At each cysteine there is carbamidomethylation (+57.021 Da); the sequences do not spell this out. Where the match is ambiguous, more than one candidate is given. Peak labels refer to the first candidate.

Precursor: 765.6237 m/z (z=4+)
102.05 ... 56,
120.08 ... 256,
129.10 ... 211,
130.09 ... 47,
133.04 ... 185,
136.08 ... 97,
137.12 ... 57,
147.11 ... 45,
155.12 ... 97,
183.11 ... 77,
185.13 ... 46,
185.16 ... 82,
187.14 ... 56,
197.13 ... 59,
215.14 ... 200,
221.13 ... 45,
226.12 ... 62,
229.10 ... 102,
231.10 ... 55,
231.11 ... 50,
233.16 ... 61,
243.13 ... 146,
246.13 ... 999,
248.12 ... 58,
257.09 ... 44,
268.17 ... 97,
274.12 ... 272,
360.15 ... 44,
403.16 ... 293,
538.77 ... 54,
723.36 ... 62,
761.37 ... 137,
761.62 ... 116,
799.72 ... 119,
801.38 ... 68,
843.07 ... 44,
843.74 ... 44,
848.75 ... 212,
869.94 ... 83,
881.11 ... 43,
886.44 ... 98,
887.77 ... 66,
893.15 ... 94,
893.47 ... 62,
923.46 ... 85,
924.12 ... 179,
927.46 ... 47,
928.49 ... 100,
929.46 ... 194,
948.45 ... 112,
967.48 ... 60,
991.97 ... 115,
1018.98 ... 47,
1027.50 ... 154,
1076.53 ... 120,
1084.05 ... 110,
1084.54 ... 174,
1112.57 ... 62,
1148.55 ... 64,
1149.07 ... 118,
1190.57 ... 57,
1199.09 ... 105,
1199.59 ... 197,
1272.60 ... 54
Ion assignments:
* 102.05 = imm. E
* 120.08 = imm. F
* 129.10 = y1-H2O
* 130.09 = y1-NH3
* 133.04 = a1
* 136.08 = imm. Y
* 147.11 = y1
* 185.13 = LA internal
* 215.14 = LE-CO internal
* 231.10 = TE internal
* 243.13 = LE internal
* 246.13 = a2
* 274.12 = b2
* 403.16 = b3
* 538.77 = y8++
* 761.37 = precursor-NH3++++
* 761.62 = precursor-NH3++++ M+1
* 799.72 = y19+++
* 801.38 = y6
* 848.75 = y20+++
* 869.94 = y13++
* 886.44 = y21+++
* 927.46 = y14++
* 929.46 = y22+++
* 948.45 = y7
* 991.97 = y15++
* 1018.98 = y16-NH3++
* 1027.50 = y16++
* 1076.53 = y8
* 1084.05 = y17++
* 1148.55 = y18++
* 1190.57 = y19-NH3++
* 1199.09 = y19++
* 1199.59 = y19++ M+1
Shortlist: {"CLELFTELAEDKENYKKFYEQFSK": "99%"}
Molecular formula: C140H207N31O44S | Theoretical neutral mass: 3058.4634 Da | Error: +0.8 ppm | Explained intensity: 70% | Backbone bonds with an ion: 14 of 23 | Source protein: Heat shock protein HSP 90-alpha (HSP90AA1, P07900) | Position in protein: 420-443 | Species: Homo sapiens | Residues whose order the peaks leave open: C1-L2, K12-K16, Y19-S23

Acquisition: Sample organism: Homo sapiens. Sample conditions: material: UPS1 protein standard spike-in; dose: 100 fmol UPS1; method: Q Exactive shotgun LC-MS/MS. The peptides come from proteins digested with trypsin. Fragmentation technique: HCD.